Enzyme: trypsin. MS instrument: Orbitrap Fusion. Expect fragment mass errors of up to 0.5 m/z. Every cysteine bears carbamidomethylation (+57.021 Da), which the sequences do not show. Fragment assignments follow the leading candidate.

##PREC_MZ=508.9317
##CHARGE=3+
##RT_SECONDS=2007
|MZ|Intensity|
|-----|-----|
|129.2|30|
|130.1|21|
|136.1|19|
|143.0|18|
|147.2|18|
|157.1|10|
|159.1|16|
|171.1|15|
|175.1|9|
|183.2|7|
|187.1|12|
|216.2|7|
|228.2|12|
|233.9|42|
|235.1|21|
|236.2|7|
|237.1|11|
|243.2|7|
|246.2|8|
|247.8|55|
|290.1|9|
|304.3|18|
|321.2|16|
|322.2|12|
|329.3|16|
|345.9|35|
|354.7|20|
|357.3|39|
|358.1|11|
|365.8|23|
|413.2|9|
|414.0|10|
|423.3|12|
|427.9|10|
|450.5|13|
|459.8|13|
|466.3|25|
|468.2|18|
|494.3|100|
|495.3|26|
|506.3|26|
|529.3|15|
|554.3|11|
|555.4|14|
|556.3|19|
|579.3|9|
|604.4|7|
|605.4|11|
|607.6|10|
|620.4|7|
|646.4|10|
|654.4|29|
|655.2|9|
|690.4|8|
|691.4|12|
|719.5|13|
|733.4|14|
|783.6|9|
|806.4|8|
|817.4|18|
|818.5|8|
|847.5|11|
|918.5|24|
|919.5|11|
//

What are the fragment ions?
{"a1 or y1-H2O": 129.2, "immonium Y": 136.1, "y1": 147.2, "b4^2": 247.8, "y3": 321.2, "a3": 329.3, "b6-H2O^2": 345.9, "b6^2": 354.7, "b3": 357.3, "b3 iso1": 358.1, "y8^2": 459.8, "y4": 468.2, "b4": 494.3, "b4 iso1": 495.3, "b9^2": 529.3, "y5-H2O": 579.3, "b11^2": 646.4, "y6": 654.4, "y6 iso1": 655.2, "y7": 817.4, "y7 iso1": 818.5, "y8": 918.5, "y8 iso1": 919.5}

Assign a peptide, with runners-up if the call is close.
RSLHLTYGEFSSK
Est. probability: 0.99

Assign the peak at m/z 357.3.
At m/z 357.3: b3, corresponding to the first 3 residues (RSL), charge 1+.

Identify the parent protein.
Phosphoserine aminotransferase (serC, A0R429), residues 93 to 105.